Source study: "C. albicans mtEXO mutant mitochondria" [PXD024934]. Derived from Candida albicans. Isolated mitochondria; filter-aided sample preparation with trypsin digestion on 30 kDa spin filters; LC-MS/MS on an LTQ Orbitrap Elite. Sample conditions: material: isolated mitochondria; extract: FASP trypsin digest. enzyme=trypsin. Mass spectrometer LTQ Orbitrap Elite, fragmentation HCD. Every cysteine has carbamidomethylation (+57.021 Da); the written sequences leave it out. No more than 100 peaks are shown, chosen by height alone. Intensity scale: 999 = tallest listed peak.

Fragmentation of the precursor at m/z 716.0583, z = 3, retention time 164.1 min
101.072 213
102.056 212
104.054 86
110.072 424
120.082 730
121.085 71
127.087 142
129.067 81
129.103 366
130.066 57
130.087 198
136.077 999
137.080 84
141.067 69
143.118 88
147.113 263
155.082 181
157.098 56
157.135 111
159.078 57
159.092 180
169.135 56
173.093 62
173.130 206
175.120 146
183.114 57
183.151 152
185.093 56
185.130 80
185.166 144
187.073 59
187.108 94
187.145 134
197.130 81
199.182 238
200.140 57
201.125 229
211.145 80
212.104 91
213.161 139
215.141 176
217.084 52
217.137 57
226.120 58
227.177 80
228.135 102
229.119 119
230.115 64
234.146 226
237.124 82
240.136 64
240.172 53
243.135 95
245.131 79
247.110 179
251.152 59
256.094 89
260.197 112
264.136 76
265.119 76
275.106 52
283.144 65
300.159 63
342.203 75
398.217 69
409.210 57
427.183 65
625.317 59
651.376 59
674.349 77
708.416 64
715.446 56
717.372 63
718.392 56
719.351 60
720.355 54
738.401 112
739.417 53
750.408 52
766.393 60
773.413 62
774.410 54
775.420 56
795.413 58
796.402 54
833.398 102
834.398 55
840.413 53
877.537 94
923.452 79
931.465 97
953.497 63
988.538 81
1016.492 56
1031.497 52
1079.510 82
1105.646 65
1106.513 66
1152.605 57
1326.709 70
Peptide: QYEIIHPIAETLIDYLSK, 90%
Precursor mass error: +8.1 ppm
Bond coverage: 6 of 17
Protein: PCI domain-containing protein (CAALFM_C303540WA, A0A1D8PJQ8)
Residues: 84-101
Taxon: Candida albicans
Precursor neutral mass: 2145.153 Da
Marked peaks:
101.072 a(1)
102.056 imm. E
110.072 imm. H
129.103 y(1)-H2O
130.087 y(1)-NH3
136.077 imm. Y
137.080 imm. Y 13C
147.113 y(1)
234.146 y(2)
264.136 a(2)
275.106 b(2)-NH3
342.203 LID internal
625.317 y(5)
738.401 y(6)
750.408 y(13)++
766.393 b(6)-H2O
1152.605 y(10)